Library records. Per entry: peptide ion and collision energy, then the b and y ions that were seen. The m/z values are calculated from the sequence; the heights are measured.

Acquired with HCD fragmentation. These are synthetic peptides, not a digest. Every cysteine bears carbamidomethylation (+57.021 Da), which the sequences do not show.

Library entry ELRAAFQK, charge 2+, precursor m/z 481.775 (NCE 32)
Masse 147.113 Int. 4406 = y1
Masse 243.134 Int. 103 = b2
Masse 271.158 Int. 213 = b5^2+
Masse 275.171 Int. 716 = y2
Masse 344.692 Int. 406 = b6^2+
Masse 360.711 Int. 62 = y6^2+
Masse 399.235 Int. 799 = b3
Masse 417.253 Int. 2499 = y7^2+
Masse 422.240 Int. 547 = y3
Masse 470.272 Int. 472 = b4
Masse 493.277 Int. 290 = y4
Masse 541.309 Int. 4084 = b5
Masse 564.314 Int. 489 = y5
Masse 688.378 Int. 9999 = b6
Masse 720.415 Int. 456 = y6
Masse 816.436 Int. 5746 = b7

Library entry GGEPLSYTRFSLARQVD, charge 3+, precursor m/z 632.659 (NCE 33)
Masse 115.050 Int. 785 = b2
Masse 134.045 Int. 574 = y1
Masse 233.113 Int. 291 = y2
Masse 244.093 Int. 496 = b3
Masse 454.230 Int. 128 = b5
Masse 517.273 Int. 221 = y4
Masse 546.301 Int. 277 = y9^2+
Masse 588.310 Int. 445 = y5
Masse 596.825 Int. 787 = y10^2+
Masse 678.357 Int. 1881 = y11^2+
Masse 701.394 Int. 323 = y6
Masse 721.873 Int. 9999 = y12^2+
Masse 778.415 Int. 5102 = y13^2+
Masse 788.426 Int. 257 = y7
Masse 826.941 Int. 8993 = y14^2+
Masse 891.463 Int. 192 = y15^2+
Masse 935.495 Int. 416 = y8

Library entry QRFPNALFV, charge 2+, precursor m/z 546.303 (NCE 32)
Masse 118.086 Int. 767 = y1
Masse 265.155 Int. 4436 = y2
Masse 322.169 Int. 1200 = b5^2+
Masse 357.688 Int. 2424 = b6^2+
Masse 643.331 Int. 1022 = b5
Masse 714.368 Int. 7299 = b6
Masse 827.452 Int. 9999 = b7
Masse 974.521 Int. 932 = b8

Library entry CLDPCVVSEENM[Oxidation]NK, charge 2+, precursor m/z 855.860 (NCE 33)
Masse 147.113 Int. 429 = y1
Masse 261.156 Int. 1070 = y2
Masse 274.122 Int. 5654 = b2
Masse 389.149 Int. 9999 = b3
Masse 408.191 Int. 868 = y3
Masse 486.202 Int. 352 = b4
Masse 522.234 Int. 2435 = y4
Masse 646.232 Int. 554 = b5
Masse 651.277 Int. 1977 = y5
Masse 661.789 Int. 3401 = y11^2+
Masse 719.303 Int. 209 = y12^2+
Masse 745.301 Int. 1125 = b6
Masse 780.319 Int. 1544 = y6
Masse 844.369 Int. 564 = b7
Masse 867.351 Int. 7206 = y7
Masse 931.401 Int. 188 = b8
Masse 966.420 Int. 6391 = y8
Masse 1065.488 Int. 2419 = y9
Masse 1225.519 Int. 1238 = y10
Masse 1322.572 Int. 6044 = y11
Masse 1437.599 Int. 1537 = y12

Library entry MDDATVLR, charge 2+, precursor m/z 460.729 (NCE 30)
Masse 175.119 Int. 1141 = y1
Masse 247.075 Int. 2109 = b2
Masse 288.203 Int. 651 = y2
Masse 362.102 Int. 1496 = b3
Masse 387.271 Int. 1053 = y3
Masse 433.139 Int. 174 = b4
Masse 488.319 Int. 3498 = y4
Masse 559.356 Int. 4150 = y5
Masse 674.383 Int. 8178 = y6
Masse 789.410 Int. 9999 = y7

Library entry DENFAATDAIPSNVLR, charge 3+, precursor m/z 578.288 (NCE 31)
Masse 175.119 Int. 528 = y1
Masse 245.077 Int. 652 = b2
Masse 288.203 Int. 251 = y2
Masse 343.203 Int. 3750 = y6^2+
Masse 359.120 Int. 462 = b3
Masse 387.271 Int. 171 = y3
Masse 399.745 Int. 77 = y7^2+
Masse 501.314 Int. 576 = y4
Masse 506.188 Int. 438 = b4
Masse 577.225 Int. 302 = b5
Masse 588.346 Int. 1433 = y5
Masse 685.399 Int. 9999 = y6
Masse 798.483 Int. 212 = y7
Masse 869.520 Int. 222 = y8
Masse 935.374 Int. 270 = b9

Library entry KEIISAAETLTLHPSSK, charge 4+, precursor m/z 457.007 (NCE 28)
Masse 147.113 Int. 1213 = y1
Masse 209.618 Int. 177 = y4^2+
Masse 234.145 Int. 956 = y2
Masse 258.145 Int. 999 = b2
Masse 278.148 Int. 948 = y5^2+
Masse 286.176 Int. 213 = b5^2+
Masse 321.177 Int. 825 = y3
Masse 321.695 Int. 194 = b6^2+
Masse 334.690 Int. 786 = y6^2+
Masse 371.229 Int. 3120 = b3
Masse 385.214 Int. 4062 = y7^2+
Masse 418.230 Int. 9999 = y4
Masse 441.756 Int. 2861 = y8^2+
Masse 472.258 Int. 227 = b9^2+
Masse 484.313 Int. 2627 = b4
Masse 492.280 Int. 4670 = y9^2+
Masse 555.289 Int. 3803 = y5
Masse 556.801 Int. 1983 = y10^2+
Masse 571.345 Int. 3300 = b5
Masse 592.320 Int. 2074 = y11^2+
Masse 627.838 Int. 251 = y12^2+
Masse 642.382 Int. 6562 = b6
Masse 668.373 Int. 3025 = y6
Masse 671.354 Int. 274 = y13^2+
Masse 713.419 Int. 2600 = b7
Masse 769.420 Int. 7240 = y7
Masse 842.462 Int. 680 = b8
Masse 882.504 Int. 1749 = y8
Masse 983.552 Int. 948 = y9

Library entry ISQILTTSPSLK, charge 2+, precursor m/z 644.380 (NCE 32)
Masse 147.113 Int. 382 = y1
Masse 201.123 Int. 662 = b2
Masse 260.197 Int. 422 = y2
Masse 329.182 Int. 4152 = b3
Masse 347.229 Int. 312 = y3
Masse 423.750 Int. 40 = y8^2+
Masse 442.266 Int. 1632 = b4
Masse 444.282 Int. 4499 = y4
Masse 480.292 Int. 111 = y9^2+
Masse 531.314 Int. 2214 = y5
Masse 555.350 Int. 176 = b5
Masse 632.361 Int. 2922 = y6
Masse 656.398 Int. 42 = b6
Masse 733.409 Int. 7524 = y7
Masse 846.493 Int. 9999 = y8
Masse 959.577 Int. 4585 = y9
Masse 1087.636 Int. 748 = y10
Masse 1174.668 Int. 1514 = y11

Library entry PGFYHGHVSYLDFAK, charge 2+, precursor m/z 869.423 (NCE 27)
Masse 147.113 Int. 2412 = y1
Masse 155.081 Int. 1028 = b2
Masse 218.150 Int. 3296 = y2
Masse 302.150 Int. 3200 = b3
Masse 365.218 Int. 6406 = y3
Masse 465.213 Int. 1864 = b4
Masse 480.245 Int. 2634 = y4
Masse 491.730 Int. 322 = b9^2+
Masse 573.262 Int. 1131 = b10^2+
Masse 593.329 Int. 1459 = y5
Masse 602.272 Int. 4992 = b5
Masse 629.804 Int. 770 = b11^2+
Masse 637.320 Int. 2108 = y11^2+
Masse 659.294 Int. 2101 = b6
Masse 687.317 Int. 9999 = b12^2+
Masse 718.852 Int. 2422 = y12^2+
Masse 756.393 Int. 1120 = y6
Masse 760.852 Int. 4660 = b13^2+
Masse 792.386 Int. 1557 = y13^2+
Masse 796.353 Int. 7421 = b7
Masse 796.370 Int. 7421 = b14^2+
Masse 820.896 Int. 2325 = y14^2+
Masse 843.425 Int. 4106 = y7
Masse 895.421 Int. 3427 = b8
Masse 942.493 Int. 2101 = y8
Masse 982.453 Int. 835 = b9
Masse 1079.552 Int. 2015 = y9
Masse 1136.573 Int. 6518 = y10
Masse 1145.516 Int. 1070 = b10
Masse 1258.600 Int. 1546 = b11
Masse 1273.632 Int. 3674 = y11
Masse 1373.627 Int. 4331 = b12
Masse 1436.696 Int. 498 = y12
Masse 1520.696 Int. 1470 = b13
Masse 1591.733 Int. 1064 = b14

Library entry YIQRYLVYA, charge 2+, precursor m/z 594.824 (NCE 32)
Masse 253.118 Int. 5092 = y2
Masse 277.155 Int. 555 = b2
Masse 281.161 Int. 75 = b4^2+
Masse 352.187 Int. 103 = y3
Masse 362.692 Int. 582 = b5^2+
Masse 419.235 Int. 377 = b6^2+
Masse 468.769 Int. 100 = b7^2+
Masse 561.314 Int. 930 = b4
Masse 724.378 Int. 1352 = b5
Masse 784.435 Int. 368 = y6
Masse 837.462 Int. 4694 = b6
Masse 912.494 Int. 2219 = y7
Masse 936.530 Int. 9999 = b7
Masse 1025.578 Int. 276 = y8
Masse 1099.594 Int. 485 = b8

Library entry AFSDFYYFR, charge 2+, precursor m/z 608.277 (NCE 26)
Masse 175.119 Int. 412 = y1
Masse 219.113 Int. 3093 = b2
Masse 306.145 Int. 556 = b3
Masse 322.187 Int. 623 = y2
Masse 398.195 Int. 161 = y5^2+
Masse 421.172 Int. 427 = b4
Masse 485.251 Int. 1478 = y3
Masse 499.224 Int. 105 = y7^2+
Masse 568.240 Int. 158 = b5
Masse 572.759 Int. 273 = y8^2+
Masse 648.314 Int. 2651 = y4
Masse 731.304 Int. 52 = b6
Masse 795.382 Int. 2717 = y5
Masse 894.367 Int. 57 = b7
Masse 910.409 Int. 2251 = y6
Masse 997.441 Int. 9999 = y7
Masse 1144.510 Int. 179 = y8

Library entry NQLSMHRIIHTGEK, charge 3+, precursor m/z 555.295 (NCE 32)
Masse 147.113 Int. 4245 = y1
Masse 243.109 Int. 2605 = b2
Masse 276.155 Int. 738 = y2
Masse 333.177 Int. 936 = y3
Masse 356.193 Int. 532 = b3
Masse 434.225 Int. 2529 = y4
Masse 477.280 Int. 490 = y8^2+
Masse 490.758 Int. 2378 = b8^2+
Masse 545.809 Int. 1304 = y9^2+
Masse 571.283 Int. 1081 = y5
Masse 611.330 Int. 1670 = y10^2+
Masse 654.846 Int. 6674 = y11^2+
Masse 711.388 Int. 9999 = y12^2+
Masse 775.417 Int. 635 = y13^2+